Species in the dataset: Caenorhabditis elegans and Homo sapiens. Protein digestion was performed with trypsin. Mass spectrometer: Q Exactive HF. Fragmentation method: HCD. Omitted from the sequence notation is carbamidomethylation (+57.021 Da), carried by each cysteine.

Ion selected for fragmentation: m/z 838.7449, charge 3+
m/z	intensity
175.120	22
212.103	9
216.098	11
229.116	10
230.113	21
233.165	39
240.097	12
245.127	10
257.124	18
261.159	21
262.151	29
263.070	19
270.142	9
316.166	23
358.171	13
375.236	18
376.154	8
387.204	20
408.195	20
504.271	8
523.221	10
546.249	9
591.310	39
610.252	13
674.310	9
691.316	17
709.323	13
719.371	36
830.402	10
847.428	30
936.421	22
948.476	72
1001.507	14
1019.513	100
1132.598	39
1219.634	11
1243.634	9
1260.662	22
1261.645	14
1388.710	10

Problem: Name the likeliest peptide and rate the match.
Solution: FIM(ox)DSVSQTTQQLATQQSEISR
Confidence: 0.99
Alternative assignments: none close

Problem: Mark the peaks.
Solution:
ion	m/z
y1	175.120
int(QT-18)	212.103
int(SQ)	216.098
int(QT)	230.113
a2	233.165
y2-17	245.127
int(QQ)	257.124
b2	261.159
y2	262.151
int(M(ox)D)	263.070
int(TQQ)	358.171
y3	375.236
int(IM(ox)D)	376.154
b3	408.195
y4	504.271
b4	523.221
y5	591.310
b5	610.252
b6-18	691.316
b6	709.323
y6	719.371
y7-17	830.402
y7	847.428
y8	948.476
y9-18	1001.507
y9	1019.513
y10	1132.598
y11-17	1243.634
y11	1260.662
y12	1388.710

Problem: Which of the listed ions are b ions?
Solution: b2, b3, b4, b5 and b6.

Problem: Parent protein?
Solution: Peroxisomal membrane protein PEX14 (prx-14, Q93930, Caenorhabditis elegans), residues 143 to 164.